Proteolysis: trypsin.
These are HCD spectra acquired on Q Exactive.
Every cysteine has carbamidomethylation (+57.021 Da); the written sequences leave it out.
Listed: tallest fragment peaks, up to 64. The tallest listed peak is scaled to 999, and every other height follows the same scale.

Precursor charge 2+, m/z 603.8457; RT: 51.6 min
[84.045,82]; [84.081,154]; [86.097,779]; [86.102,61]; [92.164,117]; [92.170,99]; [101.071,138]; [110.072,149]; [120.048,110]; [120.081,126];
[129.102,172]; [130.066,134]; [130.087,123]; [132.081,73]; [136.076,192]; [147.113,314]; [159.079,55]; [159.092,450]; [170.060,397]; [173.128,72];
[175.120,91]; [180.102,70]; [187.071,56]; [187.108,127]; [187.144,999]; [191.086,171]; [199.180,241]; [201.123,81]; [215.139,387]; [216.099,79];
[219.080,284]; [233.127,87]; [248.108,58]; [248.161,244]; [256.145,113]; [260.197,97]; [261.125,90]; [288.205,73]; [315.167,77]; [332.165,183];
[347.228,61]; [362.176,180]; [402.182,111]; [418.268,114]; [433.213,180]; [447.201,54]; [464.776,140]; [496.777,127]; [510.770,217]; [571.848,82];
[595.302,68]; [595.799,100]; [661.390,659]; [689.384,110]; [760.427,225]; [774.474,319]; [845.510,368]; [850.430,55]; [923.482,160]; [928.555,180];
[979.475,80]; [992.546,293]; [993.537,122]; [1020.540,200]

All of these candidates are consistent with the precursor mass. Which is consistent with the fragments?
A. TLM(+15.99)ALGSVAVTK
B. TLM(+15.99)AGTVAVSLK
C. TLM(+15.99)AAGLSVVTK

Candidate A, TLM(+15.99)ALGSVAVTK. Count of matched b and y ions: 12 for A, 10 for B and 10 for C.

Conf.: 99%
Ions assigned: 147.11 is y1, 248.16 is y2, 347.23 is y3, 418.27 is y4, 661.39 is y7, 774.47 is y8, 845.51 is y9, 992.55 is y10, 496.78 is y10^2, 215.14 is b2, 362.18 is b3, 433.21 is b4, 129.10 is y1-H2O, 130.09 is y1-NH3, 464.78 is y10-CH4SO^2, 187.14 is a2, 571.85 is parent-CH4SO^2, 173.13 is int VT-CO, 187.11 is int SV, 191.09 is int M(+15.99)A-CO, 201.12 is int VT, 219.08 is int M(+15.99)A, 315.17 is int GSVA, 332.17 is int LM(+15.99)A, 84.08 is Imm-K-NH3, 86.10 is Imm-L/I